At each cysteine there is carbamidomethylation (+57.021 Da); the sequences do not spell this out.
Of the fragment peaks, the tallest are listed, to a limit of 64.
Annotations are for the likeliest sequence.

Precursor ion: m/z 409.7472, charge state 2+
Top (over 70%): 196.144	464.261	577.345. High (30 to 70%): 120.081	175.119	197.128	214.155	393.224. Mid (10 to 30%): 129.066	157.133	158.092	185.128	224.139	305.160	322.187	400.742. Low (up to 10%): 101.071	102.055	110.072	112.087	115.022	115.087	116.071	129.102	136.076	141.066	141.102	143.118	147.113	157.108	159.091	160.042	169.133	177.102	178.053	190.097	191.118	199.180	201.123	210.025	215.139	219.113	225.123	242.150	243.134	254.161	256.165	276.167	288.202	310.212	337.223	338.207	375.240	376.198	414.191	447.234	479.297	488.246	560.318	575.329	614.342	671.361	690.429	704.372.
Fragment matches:
175.119: y1 +R
322.187: y2 +F
393.224: y3 +A
464.261: y4 +A
577.345: y5 +L
690.429: y6 +I
242.150: b2 +QI
157.108: y1-H2O
158.092: y1-NH3
305.160: y2-NH3
376.198: y3-NH3
447.234: y4-NH3
560.318: y5-NH3
224.139: b2-H2O
225.123: b2-NH3
337.223: b3-H2O
338.207: b3-NH3
479.297: b5-H2O
101.071: a1
214.155: a2
400.742: precursor-H2O++
157.133: internal LA-CO
185.128: internal LA
191.118: internal AF-CO
219.113: internal AF
256.165: internal LAA
112.087: R-NH3 immonium
120.081: F immonium
Peptide candidates:
1. QILAAFR (prob. 99%)
Modified residues: none
Elemental formula: C38H63N11O9
Matched intensity: 64%
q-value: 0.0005
Neutral mass: 817.480 Da
Residues the ladder does not order: none

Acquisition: The specimen is from Macrostomum lignano. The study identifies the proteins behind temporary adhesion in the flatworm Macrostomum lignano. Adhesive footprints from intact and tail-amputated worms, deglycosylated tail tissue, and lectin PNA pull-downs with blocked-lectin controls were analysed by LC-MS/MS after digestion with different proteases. The sample: strain: DV1; material: adhesive footprints. Protein digestion was performed with trypsin. The peptide ions were fragmented by HCD; the mass spectrometer was Q Exactive.